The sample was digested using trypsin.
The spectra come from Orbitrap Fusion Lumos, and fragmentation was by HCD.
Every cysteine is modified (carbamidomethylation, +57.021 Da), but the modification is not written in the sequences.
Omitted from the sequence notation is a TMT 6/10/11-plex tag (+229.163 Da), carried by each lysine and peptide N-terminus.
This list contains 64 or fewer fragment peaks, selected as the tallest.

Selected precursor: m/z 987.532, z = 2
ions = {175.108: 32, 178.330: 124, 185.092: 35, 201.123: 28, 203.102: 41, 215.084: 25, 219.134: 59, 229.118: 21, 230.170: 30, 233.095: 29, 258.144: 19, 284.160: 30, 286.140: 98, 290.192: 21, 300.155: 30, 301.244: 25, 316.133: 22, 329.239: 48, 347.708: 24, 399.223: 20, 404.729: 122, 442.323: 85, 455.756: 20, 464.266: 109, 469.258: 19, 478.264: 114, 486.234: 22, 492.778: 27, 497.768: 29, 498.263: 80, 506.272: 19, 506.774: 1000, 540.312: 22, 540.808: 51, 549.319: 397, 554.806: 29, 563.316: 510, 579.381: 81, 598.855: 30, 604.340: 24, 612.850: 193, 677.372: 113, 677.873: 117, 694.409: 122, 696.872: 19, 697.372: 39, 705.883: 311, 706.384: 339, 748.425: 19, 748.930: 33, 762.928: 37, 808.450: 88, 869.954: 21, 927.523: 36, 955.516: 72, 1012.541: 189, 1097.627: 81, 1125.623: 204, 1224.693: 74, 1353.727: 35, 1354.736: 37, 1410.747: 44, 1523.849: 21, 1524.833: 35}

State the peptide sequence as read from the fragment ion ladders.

The precursor appears at m/z 987.532 with charge 2+; its neutral mass is 1973.049 Da.

b series, reading in from the N-terminus, initial value a proton (1.007):
b1 329.239: +328.232 = V with the terminal +229.16
b2 442.323: +113.084 = L/I
b3 579.381: +137.058 = H
b4 694.409: +115.028 = D
b5 808.450: +114.041 = N
b6 955.516: +147.066 = F
b7 1012.541: +57.025 = G
b8 1125.623: +113.082 = L/I
b9 1224.693: +99.070 = V
b10 1353.727: +129.034 = E
b11 1410.747: +57.020 = G
b12 1523.849: +113.102 = L/I
What remains between the final b ion and the whole peptide (MH+, less water)? 432.20 = a gap of unknown composition

So far the sequence reads VLHDNFGLVEGL[gap 432.20], with masses in place of the unread parts. I and L are not distinguished.

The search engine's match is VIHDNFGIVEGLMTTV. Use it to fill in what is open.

432.20 Da is MTTV, whose residues add up to 432.204.
Its calculated mass is 1973.049 Da, and the precursor gives 1973.049.

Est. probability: 99%
Peak assignments: y2 = 219.134; b1 = 329.239; b2 = 442.323; b3 = 579.381; b4 = 694.409; b5 = 808.450; b6 = 955.516; b7 = 1012.541; b8 = 1125.623; b8^2 = 563.316; b9 = 1224.693; b9^2 = 612.850; b10 = 1353.727; b10^2 = 677.372; b11 = 1410.747; b11^2 = 705.883; b12 = 1523.849; y2-H2O = 201.123; b8-NH3^2 = 554.806; b9-NH3^2 = 604.340; b11-H2O^2 = 696.872; b11-NH3^2 = 697.372; b14-NH3^2 = 869.954; a1 = 301.244; a6 = 927.523; a8 = 1097.627; internal TT-CO = 175.108; internal TT-H2O = 185.092; internal TT = 203.102; internal MT-H2O = 215.084; internal VE = 229.118; internal MT = 233.095; internal VEG = 286.140; internal EGL = 300.155; internal GIVE = 399.223; whole tag = 230.170; b10^2 iso1 = 677.873; b11^2 iso1 = 706.384; b10 iso1 = 1354.736